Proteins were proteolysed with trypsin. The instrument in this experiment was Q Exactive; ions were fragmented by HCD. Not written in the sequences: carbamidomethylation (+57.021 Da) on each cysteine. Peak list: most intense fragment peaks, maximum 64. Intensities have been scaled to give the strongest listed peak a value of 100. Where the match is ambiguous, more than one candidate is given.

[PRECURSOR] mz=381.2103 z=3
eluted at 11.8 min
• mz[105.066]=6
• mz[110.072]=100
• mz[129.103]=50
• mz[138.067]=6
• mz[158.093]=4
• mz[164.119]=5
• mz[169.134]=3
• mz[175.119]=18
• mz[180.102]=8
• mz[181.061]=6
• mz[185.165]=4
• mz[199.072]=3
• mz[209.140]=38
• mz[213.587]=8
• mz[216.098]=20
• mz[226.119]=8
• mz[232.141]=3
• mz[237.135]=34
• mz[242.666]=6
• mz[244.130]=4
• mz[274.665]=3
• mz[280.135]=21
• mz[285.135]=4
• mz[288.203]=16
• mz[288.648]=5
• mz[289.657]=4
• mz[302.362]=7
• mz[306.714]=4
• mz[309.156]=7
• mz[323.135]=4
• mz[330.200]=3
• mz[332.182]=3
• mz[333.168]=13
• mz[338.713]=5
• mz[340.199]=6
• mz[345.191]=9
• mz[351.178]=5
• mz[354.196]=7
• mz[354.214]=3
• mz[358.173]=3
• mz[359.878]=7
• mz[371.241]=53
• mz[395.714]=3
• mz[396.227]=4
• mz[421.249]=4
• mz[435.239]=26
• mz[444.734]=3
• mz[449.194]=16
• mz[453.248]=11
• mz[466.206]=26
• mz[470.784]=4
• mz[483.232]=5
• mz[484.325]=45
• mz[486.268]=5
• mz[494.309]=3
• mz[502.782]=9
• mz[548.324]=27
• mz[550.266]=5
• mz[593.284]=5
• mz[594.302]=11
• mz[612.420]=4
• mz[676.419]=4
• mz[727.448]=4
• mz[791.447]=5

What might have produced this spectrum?
1. HVNDKLM[+15.9949]LR [99%]

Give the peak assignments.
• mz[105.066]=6 [?]
• mz[110.072]=100 [imm H]
• mz[129.103]=50 [?]
• mz[138.067]=6 [?]
• mz[158.093]=4 [y1-NH3]
• mz[164.119]=5 [?]
• mz[169.134]=3 [?]
• mz[175.119]=18 [y1]
• mz[180.102]=8 [?]
• mz[181.061]=6 [?]
• mz[185.165]=4 [?]
• mz[199.072]=3 [?]
• mz[209.140]=38 [a2]
• mz[213.587]=8 [?]
• mz[216.098]=20 [?]
• mz[226.119]=8 [?]
• mz[232.141]=3 [?]
• mz[237.135]=34 [b2]
• mz[242.666]=6 [y4-CH4SO²⁺]
• mz[244.130]=4 [internal DK]
• mz[274.665]=3 [y4²⁺]
• mz[280.135]=21 [?]
• mz[285.135]=4 [?]
• mz[288.203]=16 [y2]
• mz[288.648]=5 [b5-H2O²⁺]
• mz[289.657]=4 [?]
• mz[302.362]=7 [?]
• mz[306.714]=4 [y5-CH4SO²⁺]
• mz[309.156]=7 [?]
• mz[323.135]=4 [?]
• mz[330.200]=3 [y5-NH3²⁺]
• mz[332.182]=3 [?]
• mz[333.168]=13 [b3-H2O]
• mz[338.713]=5 [y5²⁺]
• mz[340.199]=6 [?]
• mz[345.191]=9 [b6-H2O²⁺]
• mz[351.178]=5 [b3]
• mz[354.196]=7 [b6²⁺]
• mz[354.214]=3 [?]
• mz[358.173]=3 [internal NDK]
• mz[359.878]=7 [precursor-CH4SO³⁺]
• mz[371.241]=53 [y3-CH4SO]
• mz[395.714]=3 [?]
• mz[396.227]=4 [y6²⁺]
• mz[421.249]=4 [y7-CH4SO²⁺]
• mz[435.239]=26 [y3]
• mz[444.734]=3 [y7-NH3²⁺]
• mz[449.194]=16 [?]
• mz[453.248]=11 [y7²⁺]
• mz[466.206]=26 [b4]
• mz[470.784]=4 [y8-CH4SO²⁺]
• mz[483.232]=5 [?]
• mz[484.325]=45 [y4-CH4SO]
• mz[486.268]=5 [?]
• mz[494.309]=3 [?]
• mz[502.782]=9 [y8²⁺]
• mz[548.324]=27 [y4]
• mz[550.266]=5 [?]
• mz[593.284]=5 [?]
• mz[594.302]=11 [b5]
• mz[612.420]=4 [y5-CH4SO]
• mz[676.419]=4 [y5]
• mz[727.448]=4 [y6-CH4SO]
• mz[791.447]=5 [y6]

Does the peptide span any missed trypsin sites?
Yes; the enzyme missed 1, after K5.

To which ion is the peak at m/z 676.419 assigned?
The peak at m/z 676.419 comes from y5, that is, the last 5 residues (KLMLR), charge 1+.

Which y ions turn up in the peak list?
y1, y2, y3, y4, y5, y6, y7 and y8.

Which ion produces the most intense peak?
The m/z 110.072 peak is imm H, meaning the immonium ion of histidine.